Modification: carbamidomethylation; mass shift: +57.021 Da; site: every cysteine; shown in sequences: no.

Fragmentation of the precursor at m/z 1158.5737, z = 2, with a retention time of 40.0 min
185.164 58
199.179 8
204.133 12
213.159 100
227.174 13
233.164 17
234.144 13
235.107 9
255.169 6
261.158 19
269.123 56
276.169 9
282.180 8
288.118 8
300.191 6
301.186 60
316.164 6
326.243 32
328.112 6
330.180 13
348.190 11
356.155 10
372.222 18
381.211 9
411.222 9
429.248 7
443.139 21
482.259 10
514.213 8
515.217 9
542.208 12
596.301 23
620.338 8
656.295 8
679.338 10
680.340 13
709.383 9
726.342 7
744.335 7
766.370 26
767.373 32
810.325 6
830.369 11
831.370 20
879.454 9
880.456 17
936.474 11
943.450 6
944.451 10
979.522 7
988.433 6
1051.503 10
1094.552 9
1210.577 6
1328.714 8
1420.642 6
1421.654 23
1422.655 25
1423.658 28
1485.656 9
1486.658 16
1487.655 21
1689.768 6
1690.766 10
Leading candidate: FKTDAYDFPLAEANITFAPGK (fairly confident, 90%)
Calculated mass: 2315.1474 Da
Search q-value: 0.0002
Protein's organism: Flavobacterium johnsoniae
Stretches of unproven order: F1-K2, T3-Y6, D7-F8, P9-I15, T16-F17, G20-K21
Peaks accounted for:
204.13	y2 +GK
301.19	y3 +P
372.22	y4 +A
620.34	y6 +TF
1328.71	y13
276.17	b2 +FK
726.34	b6
988.43	b8 +DF

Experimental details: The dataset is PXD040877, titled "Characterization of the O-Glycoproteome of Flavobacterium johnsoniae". Material from Flavobacterium johnsoniae UW101 was analysed. Experimental condition: strain: UW101; material: soluble fraction; extract: SDS-PAGE gel bands, trypsin digest. Proteins were cut into peptides with trypsin. The mass spectrometer used for acquisition was Orbitrap Fusion Lumos.